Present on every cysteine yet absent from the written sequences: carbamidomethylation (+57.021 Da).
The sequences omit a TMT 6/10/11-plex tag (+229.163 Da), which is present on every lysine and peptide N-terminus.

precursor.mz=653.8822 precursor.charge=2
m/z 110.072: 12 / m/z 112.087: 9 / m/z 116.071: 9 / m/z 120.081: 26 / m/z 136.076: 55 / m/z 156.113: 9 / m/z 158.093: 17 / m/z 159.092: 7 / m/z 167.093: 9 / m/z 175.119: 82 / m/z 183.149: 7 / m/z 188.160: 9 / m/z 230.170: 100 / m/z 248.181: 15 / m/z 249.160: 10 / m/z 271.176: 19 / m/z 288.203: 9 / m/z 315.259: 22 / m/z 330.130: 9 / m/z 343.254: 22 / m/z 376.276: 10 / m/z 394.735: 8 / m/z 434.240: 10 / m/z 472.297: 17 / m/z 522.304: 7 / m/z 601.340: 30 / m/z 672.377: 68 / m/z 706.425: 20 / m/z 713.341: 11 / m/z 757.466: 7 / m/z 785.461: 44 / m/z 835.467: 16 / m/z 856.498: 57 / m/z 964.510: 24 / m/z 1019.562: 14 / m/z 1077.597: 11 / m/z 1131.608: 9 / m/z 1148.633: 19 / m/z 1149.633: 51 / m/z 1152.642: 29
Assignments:
tag ion: 230.170
y1: 175.119
b4: 672.377
b6: 856.498
imm(Y): 136.076
b5: 785.461
b3: 601.340
y8: 964.510
a1: 315.259
b1: 343.254
y6: 706.425
y2-NH3: 271.176
b2: 472.297
y1-NH3: 158.093
y7: 835.467
b7: 1019.562
y3-NH3: 434.240
internal EEA: 330.130
imm(R-NH3): 112.087
y2: 288.203
a5: 757.466
y4: 522.304
Rank 1: IEEAIAYLR
Confidence: very high
Theoretical neutral mass: 1305.7495 Da; Mass error: +0.2 ppm; Explained intensity: 72%; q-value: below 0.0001; Protein's organism: Synechococcus elongatus; Precursor neutral mass: 1305.750 Da

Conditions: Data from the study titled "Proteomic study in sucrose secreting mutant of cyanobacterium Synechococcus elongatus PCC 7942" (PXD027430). The specimen is from Synechococcus elongatus PCC 7942 = FACHB-805. Sample conditions: strain: PCC 7942. Proteins were cut into peptides with trypsin. The spectra were recorded on Q Exactive HF.